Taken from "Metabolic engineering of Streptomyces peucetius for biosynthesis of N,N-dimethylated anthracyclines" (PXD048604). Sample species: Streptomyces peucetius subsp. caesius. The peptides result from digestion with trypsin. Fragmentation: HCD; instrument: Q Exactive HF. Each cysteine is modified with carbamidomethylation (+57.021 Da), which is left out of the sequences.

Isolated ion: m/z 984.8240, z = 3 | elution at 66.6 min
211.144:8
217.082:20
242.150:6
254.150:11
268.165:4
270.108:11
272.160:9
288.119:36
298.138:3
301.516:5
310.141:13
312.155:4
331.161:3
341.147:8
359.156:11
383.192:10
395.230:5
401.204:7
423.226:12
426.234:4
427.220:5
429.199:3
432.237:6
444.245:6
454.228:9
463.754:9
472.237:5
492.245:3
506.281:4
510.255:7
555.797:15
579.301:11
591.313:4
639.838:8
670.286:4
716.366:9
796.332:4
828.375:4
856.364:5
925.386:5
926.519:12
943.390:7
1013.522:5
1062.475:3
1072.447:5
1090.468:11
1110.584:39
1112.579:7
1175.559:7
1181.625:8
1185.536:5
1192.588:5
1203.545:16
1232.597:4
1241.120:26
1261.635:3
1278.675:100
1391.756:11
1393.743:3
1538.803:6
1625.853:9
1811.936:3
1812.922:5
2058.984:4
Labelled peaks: y3 +WAR = 432.237, y4 +F = 579.301, y5 +H = 716.366, y7++ +PL = 463.754, y8 +S = 1013.522, y9 +P = 1110.584, y9++ = 555.797, y10 +A = 1181.625, y10++ = 591.313, y11 +P = 1278.675, y11++ = 639.838, y12 +L = 1391.756, y13 +F = 1538.803, y14 +S = 1625.853, y15 +W = 1811.936, y17 +SC = 2058.984, y20++ +PDL = 1192.588, y21++ +P = 1241.120, b3 +ALS = 272.160, b4 +E = 401.204, b5 +A = 472.237, y11-NH3 = 1261.635, y21-NH3++ = 1232.597, b3-H2O = 254.150, b4-H2O = 383.192, b5-H2O = 454.228, a5 = 444.245, internal-LP = 211.144, internal-SE = 217.082, internal-SEA-H2O = 270.108, internal-SEA = 288.119, internal-EAP = 298.138, internal-PPD = 310.141, internal-PSPL = 395.230, internal-PPDL = 423.226, internal-PPDLS = 510.255, internal-PPDLSC = 670.286
Call: ALSEAPPDLSCWSFLPAPSPLHFWAR
ID confidence: firm
Not ruled out: none
Modified residues: only the fixed ones
Molecular formula: C139H198N34O36S
Calculated mass: 2951.4429 Da
Precursor error: +2.5 ppm
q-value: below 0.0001
Order not shown by the fragments: A1-S3, P7-L9, S10-C11, P20-L21, W24-R26